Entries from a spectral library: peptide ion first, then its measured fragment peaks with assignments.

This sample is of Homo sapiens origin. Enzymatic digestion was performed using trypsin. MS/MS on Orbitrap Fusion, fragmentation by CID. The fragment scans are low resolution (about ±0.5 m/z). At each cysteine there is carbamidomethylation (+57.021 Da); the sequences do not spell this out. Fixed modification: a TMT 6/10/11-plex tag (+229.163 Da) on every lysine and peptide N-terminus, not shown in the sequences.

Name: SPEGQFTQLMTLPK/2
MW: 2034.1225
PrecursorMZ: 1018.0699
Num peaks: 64
376.33 14 y1
473.32 100 y2
687.39 14 y4
728.27 15 b5
818.44 19 y5
860.00 14 y13^2
876.97 13
908.99 13
931.72 17
933.68 15
945.19 16
953.63 13
975.25 13
976.66 20
984.99 19
995.95 20
997.17 18
1001.58 13
1003.45 23
1009.18 35 precursor-H2O^2
1022.52 20
1027.22 13
1033.67 16
1038.07 31
1039.78 23
1042.50 35 y7-NH3
1044.38 14
1051.72 20
1052.99 16
1055.41 15
1056.51 12
1061.24 23
1071.37 14
1074.81 20
1084.85 23
1089.04 14
1101.40 19
1104.34 23 b8
1108.42 19
1115.48 13
1126.68 13
1133.59 17
1145.33 15
1149.82 22
1160.62 17 y8
1167.66 16
1172.50 19
1173.37 18
1174.91 18
1178.64 15
1200.58 13 b9-NH3
1209.45 15
1210.42 13
1217.56 32 b9
1219.59 13
1222.08 13
1251.87 14
1306.73 14
1307.69 17 y9
1348.73 17 b10
1449.58 20 b11
1544.74 46 b12-H2O
1562.71 55 b12
1718.83 19 y13
Match confidence: 99%